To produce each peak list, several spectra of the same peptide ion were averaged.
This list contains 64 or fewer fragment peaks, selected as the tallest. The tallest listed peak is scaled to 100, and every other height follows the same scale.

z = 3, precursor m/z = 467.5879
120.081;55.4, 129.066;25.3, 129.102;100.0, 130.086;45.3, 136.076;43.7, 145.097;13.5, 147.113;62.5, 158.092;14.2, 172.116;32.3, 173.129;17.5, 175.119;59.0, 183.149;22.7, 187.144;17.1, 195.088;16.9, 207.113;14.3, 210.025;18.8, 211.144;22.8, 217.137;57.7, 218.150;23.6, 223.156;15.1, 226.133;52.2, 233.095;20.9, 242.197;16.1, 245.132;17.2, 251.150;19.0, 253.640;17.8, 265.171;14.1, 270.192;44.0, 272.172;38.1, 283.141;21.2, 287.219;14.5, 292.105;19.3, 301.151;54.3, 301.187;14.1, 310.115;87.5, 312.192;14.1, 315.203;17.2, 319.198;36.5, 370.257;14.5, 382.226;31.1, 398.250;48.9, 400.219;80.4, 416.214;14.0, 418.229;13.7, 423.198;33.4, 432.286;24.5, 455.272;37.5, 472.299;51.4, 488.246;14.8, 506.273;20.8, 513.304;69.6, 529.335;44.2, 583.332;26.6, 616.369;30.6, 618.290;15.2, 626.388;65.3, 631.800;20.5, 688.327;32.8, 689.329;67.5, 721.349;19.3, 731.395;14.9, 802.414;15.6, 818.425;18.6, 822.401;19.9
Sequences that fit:
1) RIQGQSDSPLTAK [confident]
PTMs: none
Molecular formula: C58H101N19O21
Calculated mass: 1399.7419 Da
Share of listed intensity explained: 31%
Taxon: Escherichia coli
Residues the ladder does not order: R1-I2
Fragment matches: {"y1-H2O": 129.102, "y1": 147.113, "b3": 398.250, "y1-NH3": 130.086, "y5": 529.335, "b2": 270.192, "b4": 455.272, "y3": 319.198, "y6": 616.369, "b5": 583.332, "y4": 432.286, "y2": 218.150, "y8": 818.425, "a2": 242.197, "y7": 731.395, "a3": 370.257, "y3-H2O": 301.187, "int. PLT": 312.192, "y5++": 265.171}

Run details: The sample was taken from Escherichia coli. Fragmentation: HCD.